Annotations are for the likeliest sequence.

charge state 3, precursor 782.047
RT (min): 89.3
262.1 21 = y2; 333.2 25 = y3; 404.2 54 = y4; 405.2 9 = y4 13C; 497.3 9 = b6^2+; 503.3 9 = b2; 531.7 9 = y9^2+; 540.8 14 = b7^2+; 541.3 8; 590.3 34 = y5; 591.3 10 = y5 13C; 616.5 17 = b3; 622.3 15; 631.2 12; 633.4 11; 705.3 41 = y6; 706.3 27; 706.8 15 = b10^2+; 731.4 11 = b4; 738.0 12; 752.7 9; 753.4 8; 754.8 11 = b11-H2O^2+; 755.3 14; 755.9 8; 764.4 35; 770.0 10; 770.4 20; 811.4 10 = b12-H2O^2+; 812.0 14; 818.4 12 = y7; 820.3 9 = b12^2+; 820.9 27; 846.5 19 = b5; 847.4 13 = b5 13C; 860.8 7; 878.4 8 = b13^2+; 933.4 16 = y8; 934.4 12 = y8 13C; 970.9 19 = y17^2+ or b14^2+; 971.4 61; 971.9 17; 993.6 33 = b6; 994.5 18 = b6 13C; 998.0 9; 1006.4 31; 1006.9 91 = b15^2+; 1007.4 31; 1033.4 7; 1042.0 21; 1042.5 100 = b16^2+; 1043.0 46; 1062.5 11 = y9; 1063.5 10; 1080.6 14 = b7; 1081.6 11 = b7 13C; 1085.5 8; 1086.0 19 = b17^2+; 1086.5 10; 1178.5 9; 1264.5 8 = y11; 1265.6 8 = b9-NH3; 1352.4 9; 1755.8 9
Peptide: (tmtpro)-VVLDDFSSDEDLDWAASR (confidence 0.99)
Modified residues: a TMTpro tag on the N-terminus; Elemental formula: C96[13C]7H155N23[15N]2O37; Calculated mass: 2343.1191 Da; Explained intensity: 58%; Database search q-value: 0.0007; Organism: Streptomyces formicae; Measured neutral mass: 2343.119 Da; Residues whose order the peaks leave open: V1-V2, S8-D9

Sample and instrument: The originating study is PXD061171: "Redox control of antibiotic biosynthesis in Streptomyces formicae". Sampled organism(s): Streptomyces formicae. Sample conditions: material: whole-cell biomass; medium: SFM agar; time: 5 days growth. The protease here was trypsin. Spectra from Orbitrap Eclipse, fragmentation method CID. Low-resolution MS/MS; allow 0.5 m/z on fragment masses.